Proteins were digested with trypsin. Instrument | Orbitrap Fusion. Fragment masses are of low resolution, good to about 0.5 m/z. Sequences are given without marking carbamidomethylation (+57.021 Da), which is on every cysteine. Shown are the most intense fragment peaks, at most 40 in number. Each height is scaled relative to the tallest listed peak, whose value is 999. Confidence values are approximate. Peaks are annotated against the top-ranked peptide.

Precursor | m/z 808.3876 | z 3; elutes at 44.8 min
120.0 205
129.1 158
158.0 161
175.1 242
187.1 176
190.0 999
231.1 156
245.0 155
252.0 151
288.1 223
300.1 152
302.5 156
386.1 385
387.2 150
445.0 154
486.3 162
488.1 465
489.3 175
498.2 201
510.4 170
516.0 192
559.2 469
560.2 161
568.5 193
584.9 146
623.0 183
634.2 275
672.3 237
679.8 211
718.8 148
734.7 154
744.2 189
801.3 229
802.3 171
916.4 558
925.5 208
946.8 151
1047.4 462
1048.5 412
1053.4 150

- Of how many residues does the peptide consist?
  21 residues.

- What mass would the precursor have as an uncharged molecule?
  Using (m/z − 1.00728) × 3, the mass is 2422.141 Da.

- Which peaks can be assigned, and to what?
  158.0 (y1-NH3) | 175.1 (y1) | 190.0 (b1) | 288.1 (y2) | 386.1 (b3-H2O) | 488.1 (y4) | 559.2 (y5) | 560.2 (y5 isotope) | 634.2 (b5) | 672.3 (y6) | 679.8 (b12-H2O^2) | 801.3 (y7) | 916.4 (y8) | 1047.4 (y9)

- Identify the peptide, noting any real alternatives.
    [Acetyl]-M[Oxidation]LTETPMASENIMDELASLIR, almost certain, 99%

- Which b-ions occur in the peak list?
  b1 and b5.

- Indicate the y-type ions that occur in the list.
  y1, y2, y4, y5, y6, y7, y8 and y9.

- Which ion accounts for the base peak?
  You are looking at b1 at m/z 190.0, which corresponds to the first residue (M), charge 1+.